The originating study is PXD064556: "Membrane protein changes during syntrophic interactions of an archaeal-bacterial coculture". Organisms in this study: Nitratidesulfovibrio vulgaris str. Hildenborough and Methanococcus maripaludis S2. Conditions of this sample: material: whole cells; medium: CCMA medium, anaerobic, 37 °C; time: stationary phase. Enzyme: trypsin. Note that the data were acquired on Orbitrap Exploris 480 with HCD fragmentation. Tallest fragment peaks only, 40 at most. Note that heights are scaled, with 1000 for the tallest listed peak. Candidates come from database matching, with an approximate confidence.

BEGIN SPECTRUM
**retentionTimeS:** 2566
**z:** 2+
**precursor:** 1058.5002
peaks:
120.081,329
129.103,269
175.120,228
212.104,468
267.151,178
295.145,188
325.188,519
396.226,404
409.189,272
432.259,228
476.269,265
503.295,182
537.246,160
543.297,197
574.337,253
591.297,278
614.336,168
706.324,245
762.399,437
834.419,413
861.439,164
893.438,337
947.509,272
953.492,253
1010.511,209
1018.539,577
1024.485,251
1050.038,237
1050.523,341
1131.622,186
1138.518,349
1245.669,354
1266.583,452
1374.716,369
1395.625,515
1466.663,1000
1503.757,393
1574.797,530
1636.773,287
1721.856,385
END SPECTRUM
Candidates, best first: {"FFNAGIAEQNMMGMAAGLSR": "firm"}
Monoisotopic mass: 2114.9700 Da; Intensity explained: 43%; Source protein: Transketoloase, C terminal half (MMP1113, Q6LY78)
Fragment ions: 175.120 = y1; 432.259 = y4; 503.295 = y5; 574.337 = y6; 762.399 = y8; 893.438 = y9; 1024.485 = y10; 1138.518 = y11; 1266.583 = y12; 1395.625 = y13; 1466.663 = y14; 1636.773 = y16; 295.145 = b2; 409.189 = b3; 537.246 = b5; 267.151 = a2; 120.081 = imm(F)